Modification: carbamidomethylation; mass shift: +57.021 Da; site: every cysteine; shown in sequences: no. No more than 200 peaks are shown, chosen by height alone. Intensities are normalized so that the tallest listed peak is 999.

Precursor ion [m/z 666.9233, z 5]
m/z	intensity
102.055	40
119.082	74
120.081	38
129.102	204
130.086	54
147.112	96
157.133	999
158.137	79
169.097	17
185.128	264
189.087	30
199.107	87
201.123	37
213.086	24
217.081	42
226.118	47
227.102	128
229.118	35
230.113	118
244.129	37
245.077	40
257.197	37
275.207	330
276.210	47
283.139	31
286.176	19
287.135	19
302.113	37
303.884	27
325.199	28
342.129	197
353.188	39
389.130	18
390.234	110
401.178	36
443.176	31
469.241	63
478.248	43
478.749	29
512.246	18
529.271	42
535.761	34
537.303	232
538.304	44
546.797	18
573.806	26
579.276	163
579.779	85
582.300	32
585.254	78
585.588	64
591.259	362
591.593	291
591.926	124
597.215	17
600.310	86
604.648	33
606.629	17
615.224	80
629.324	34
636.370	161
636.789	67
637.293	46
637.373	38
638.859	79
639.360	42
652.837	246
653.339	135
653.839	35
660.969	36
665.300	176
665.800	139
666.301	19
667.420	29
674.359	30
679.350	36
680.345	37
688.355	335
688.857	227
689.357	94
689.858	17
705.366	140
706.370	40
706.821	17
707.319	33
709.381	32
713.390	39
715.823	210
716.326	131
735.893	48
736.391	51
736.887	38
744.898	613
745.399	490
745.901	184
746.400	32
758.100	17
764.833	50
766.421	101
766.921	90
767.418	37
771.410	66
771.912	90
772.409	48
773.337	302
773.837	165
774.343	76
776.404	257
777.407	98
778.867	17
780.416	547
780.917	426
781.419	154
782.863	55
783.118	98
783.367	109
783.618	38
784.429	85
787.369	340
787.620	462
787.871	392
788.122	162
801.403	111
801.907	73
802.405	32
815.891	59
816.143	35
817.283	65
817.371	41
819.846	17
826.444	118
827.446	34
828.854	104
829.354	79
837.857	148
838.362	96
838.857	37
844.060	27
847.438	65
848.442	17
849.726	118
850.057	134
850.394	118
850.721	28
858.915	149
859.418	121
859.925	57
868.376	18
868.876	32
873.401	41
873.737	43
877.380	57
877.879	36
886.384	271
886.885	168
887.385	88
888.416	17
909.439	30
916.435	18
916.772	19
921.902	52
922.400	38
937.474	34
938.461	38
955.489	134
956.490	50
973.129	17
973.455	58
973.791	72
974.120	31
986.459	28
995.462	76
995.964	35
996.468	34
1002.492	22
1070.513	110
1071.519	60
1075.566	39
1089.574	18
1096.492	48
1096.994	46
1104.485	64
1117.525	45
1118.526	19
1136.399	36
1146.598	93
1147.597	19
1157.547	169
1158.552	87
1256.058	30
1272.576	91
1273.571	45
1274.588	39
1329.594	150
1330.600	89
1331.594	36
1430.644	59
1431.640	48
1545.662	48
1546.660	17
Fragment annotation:
  102.055 Imm-E
  120.081 Imm-F
  129.102 y1-H2O
  130.086 y1-NH3
  147.112 y1
  157.133 a2
  158.137 a2 M+1
  169.097 internal-AP
  185.128 b2
  189.087 internal-DT-CO
  199.107 internal-PE-CO
  213.086 internal-PD
  217.081 internal-DT
  227.102 internal-PE
  230.113 internal-TQ
  244.129 internal-DK
  245.077 internal-ED
  257.197 y2-H2O
  275.207 y2
  276.210 y2 M+1
  286.176 b3
  287.135 internal-TQG
  325.199 internal-PAR
  342.129 internal-PED
  389.130 internal-DTGD
  390.234 y3
  401.178 internal-TQGN
  443.176 internal-PEDT
  469.241 y7-H2O++
  478.248 y7++
  478.749 y7++ M+1
  535.761 y8++
  537.303 y4
  538.304 y4 M+1
  579.276 y9++
  579.779 y9++ M+1
  591.259 y15+++
  591.593 y15+++ M+1
  591.926 y15+++ M+2
  615.224 internal-PEDTGD
  636.370 y5
  636.789 y10++
  637.293 y10++ M+1
  637.373 y5 M+1
  638.859 b13++
  639.360 b13++ M+1
  665.300 y11++
  665.800 y11++ M+1
  666.301 y11++ M+2
  706.821 y12-H2O++
  713.390 b7
  715.823 y12++
  716.326 y12++ M+1
  735.893 b15-H2O++
  736.391 b15-NH3++
  736.887 b15-NH3++ M+1
  744.898 b15++
  745.399 b15++ M+1
  745.901 b15++ M+2
  746.400 b15++ M+3
  766.421 b8-H2O
  767.418 b8-H2O M+1
  771.410 b16-H2O++
  771.912 b16-H2O++ M+1
  772.409 b16-H2O++ M+2
  773.337 y13++
  773.837 y13++ M+1
  774.343 y13++ M+2
  780.416 b16++
  780.917 b16++ M+1
  781.419 b16++ M+2
  784.429 b8
  817.371 y22+++
  826.444 y6
  827.446 y6 M+1
  828.854 y14-H2O++
  829.354 y14-H2O++ M+1
  837.857 y14++
  838.362 y14++ M+1
  838.857 y14++ M+2
  849.726 y23+++
  850.057 y23+++ M+1
  850.394 y23+++ M+2
  850.721 y23+++ M+3
  873.401 y24+++
  873.737 y24+++ M+1
  877.380 y15-H2O++
  877.879 y15-H2O++ M+1
  886.384 y15++
  886.885 y15++ M+1
  887.385 y15++ M+2
  921.902 y16++
  922.400 y16++ M+1
  937.474 y7-H2O
  938.461 y7-NH3
  955.489 y7
  956.490 y7 M+1
  973.129 y27+++
  973.455 y27+++ M+1
  973.791 y27+++ M+2
  974.120 y27+++ M+3
  1070.513 y8
  1071.519 y8 M+1
  1157.547 y9
  1158.552 y9 M+1
  1272.576 y10
  1273.571 y10 M+1
  1329.594 y11
  1330.600 y11 M+1
  1331.594 y11 M+2
  1430.644 y12
  1431.640 y12 M+1
  1545.662 y13
  1546.660 y13 M+1
Proposed sequence: AITQGNKAPARPAPDAPEDTGDSDEW(+3.99)VFDKK
Confidence: fairly high, 90%
Elemental formula: C143H220N40O52
Theoretical neutral mass: 3329.5800 Da
Precursor mass error: +0.0 ppm
Intensity explained: 67%
Bonds covered: 23 of 30
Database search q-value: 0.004
Source protein: Myosin-binding protein C, cardiac-type (MYBPC3, Q14896)
Organism: Homo sapiens

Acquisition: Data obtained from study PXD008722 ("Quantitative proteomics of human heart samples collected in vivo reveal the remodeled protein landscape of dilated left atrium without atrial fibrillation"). The material is from Homo sapiens. The sample: material: right atrium biopsy; clinical group: mitral valve regurgitation; fraction: 10. The protease used was trypsin. Acquired on Q Exactive with HCD.